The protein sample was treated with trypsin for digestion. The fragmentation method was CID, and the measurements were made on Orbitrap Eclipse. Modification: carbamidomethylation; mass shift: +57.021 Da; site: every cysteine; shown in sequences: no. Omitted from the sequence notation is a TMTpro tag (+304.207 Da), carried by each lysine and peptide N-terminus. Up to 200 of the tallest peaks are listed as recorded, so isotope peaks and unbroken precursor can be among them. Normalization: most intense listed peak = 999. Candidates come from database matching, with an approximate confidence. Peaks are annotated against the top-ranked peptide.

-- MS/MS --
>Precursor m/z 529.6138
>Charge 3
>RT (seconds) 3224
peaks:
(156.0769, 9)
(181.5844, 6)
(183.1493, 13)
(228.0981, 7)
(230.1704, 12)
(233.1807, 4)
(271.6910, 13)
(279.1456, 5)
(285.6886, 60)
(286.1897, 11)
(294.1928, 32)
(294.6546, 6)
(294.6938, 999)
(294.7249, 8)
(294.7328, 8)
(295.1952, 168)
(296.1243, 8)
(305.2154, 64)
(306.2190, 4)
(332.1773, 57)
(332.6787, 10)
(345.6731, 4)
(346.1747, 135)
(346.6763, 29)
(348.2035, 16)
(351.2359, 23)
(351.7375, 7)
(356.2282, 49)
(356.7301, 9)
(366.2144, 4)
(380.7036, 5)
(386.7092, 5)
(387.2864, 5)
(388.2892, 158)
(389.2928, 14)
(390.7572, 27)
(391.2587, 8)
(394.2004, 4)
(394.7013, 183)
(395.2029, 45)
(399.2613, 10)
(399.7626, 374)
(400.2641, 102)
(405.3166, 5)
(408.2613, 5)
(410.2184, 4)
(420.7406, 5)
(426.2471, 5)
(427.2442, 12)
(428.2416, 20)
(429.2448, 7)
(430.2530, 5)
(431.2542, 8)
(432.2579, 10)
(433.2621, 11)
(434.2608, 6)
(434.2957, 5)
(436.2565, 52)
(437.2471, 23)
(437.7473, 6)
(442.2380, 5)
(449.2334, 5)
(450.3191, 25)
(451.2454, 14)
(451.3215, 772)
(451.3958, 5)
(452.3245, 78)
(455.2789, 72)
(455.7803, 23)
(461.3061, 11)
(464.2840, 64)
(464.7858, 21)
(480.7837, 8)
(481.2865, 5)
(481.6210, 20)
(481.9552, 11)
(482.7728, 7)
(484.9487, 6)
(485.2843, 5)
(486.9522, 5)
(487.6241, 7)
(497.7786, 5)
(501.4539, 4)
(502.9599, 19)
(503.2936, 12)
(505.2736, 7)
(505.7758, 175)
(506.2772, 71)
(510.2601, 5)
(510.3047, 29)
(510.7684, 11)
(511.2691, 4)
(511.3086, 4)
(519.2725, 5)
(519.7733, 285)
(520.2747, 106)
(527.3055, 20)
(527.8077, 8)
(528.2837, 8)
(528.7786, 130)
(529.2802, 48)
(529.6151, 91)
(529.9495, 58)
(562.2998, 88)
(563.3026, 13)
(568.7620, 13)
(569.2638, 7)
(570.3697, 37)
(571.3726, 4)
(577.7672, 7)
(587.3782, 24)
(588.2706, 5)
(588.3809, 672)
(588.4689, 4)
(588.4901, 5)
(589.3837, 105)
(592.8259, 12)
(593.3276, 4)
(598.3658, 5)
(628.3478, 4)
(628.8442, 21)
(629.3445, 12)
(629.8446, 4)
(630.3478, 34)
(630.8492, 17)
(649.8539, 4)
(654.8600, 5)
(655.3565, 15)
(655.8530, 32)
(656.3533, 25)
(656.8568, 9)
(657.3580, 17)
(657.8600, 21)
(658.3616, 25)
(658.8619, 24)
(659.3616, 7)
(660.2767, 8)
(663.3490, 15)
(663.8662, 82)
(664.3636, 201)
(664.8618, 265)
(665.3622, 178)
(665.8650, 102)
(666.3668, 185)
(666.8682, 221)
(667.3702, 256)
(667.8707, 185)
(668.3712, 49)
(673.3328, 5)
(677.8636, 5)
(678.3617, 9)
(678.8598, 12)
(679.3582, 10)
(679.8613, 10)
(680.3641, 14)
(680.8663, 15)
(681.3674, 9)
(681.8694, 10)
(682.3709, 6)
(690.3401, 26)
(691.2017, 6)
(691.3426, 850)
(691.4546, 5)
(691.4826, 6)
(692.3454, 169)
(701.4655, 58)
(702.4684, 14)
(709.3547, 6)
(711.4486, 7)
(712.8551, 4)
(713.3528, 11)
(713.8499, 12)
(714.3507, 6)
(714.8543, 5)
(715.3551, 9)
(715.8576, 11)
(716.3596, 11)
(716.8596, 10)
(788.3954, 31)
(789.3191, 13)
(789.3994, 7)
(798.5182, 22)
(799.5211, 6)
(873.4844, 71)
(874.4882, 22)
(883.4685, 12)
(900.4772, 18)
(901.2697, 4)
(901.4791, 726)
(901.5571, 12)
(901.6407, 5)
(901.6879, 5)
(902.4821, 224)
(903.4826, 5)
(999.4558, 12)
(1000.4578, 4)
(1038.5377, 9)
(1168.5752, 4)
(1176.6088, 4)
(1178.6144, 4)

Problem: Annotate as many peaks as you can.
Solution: y_1 +K 451.3215; y_2 +H 588.3809; y_2++ 294.6938; y_3 +I 701.4655; y_3++ 351.2359; y_4 +P 798.5182; y_4++ 399.7626; y_5++ +E 464.2840; b_1 +M 436.2565; b_3 +GS[+79.9663] 660.2767; b_4 +E 789.3191; b_6 +PI 999.4558; b_7++ +H 568.7620; y_1-NH3 434.2957; y_2-H2O 570.3697; y_5-H2O++ 455.2789; y_7-H3PO4++ 527.3055; b_3-H3PO4 562.2998; b_4-H3PO4 691.3426; b_5-H3PO4 788.3954; b_6-H3PO4 901.4791; b_7-H3PO4 1038.5377; b_7-H3PO4++ 519.7733; a_1 408.2613; precursor+++ 529.6151; internal-PIH 348.2035; whole tag 305.2154; y_2++ isotope 295.1952; whole tag isotope 306.2190; y_3++ isotope 351.7375; y_4++ isotope 400.2641; y_1 isotope 452.3245; y_5-H2O++ isotope 455.7803; y_5++ isotope 464.7858; b_7-H3PO4++ isotope 520.2747; y_7-H3PO4++ isotope 527.8077; precursor+++ isotope 529.9495; b_3-H3PO4 isotope 563.3026; b_7++ isotope 569.2638; y_2-H2O isotope 571.3726; y_2 isotope 589.3837; b_4-H3PO4 isotope 692.3454; y_3 isotope 702.4684; b_5-H3PO4 isotope 789.3994; y_4 isotope 799.5211; b_6 isotope 1000.4578

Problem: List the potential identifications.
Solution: MGS[+79.9663]EPIHK
Confidence: very high, 99%
Close rivals: none found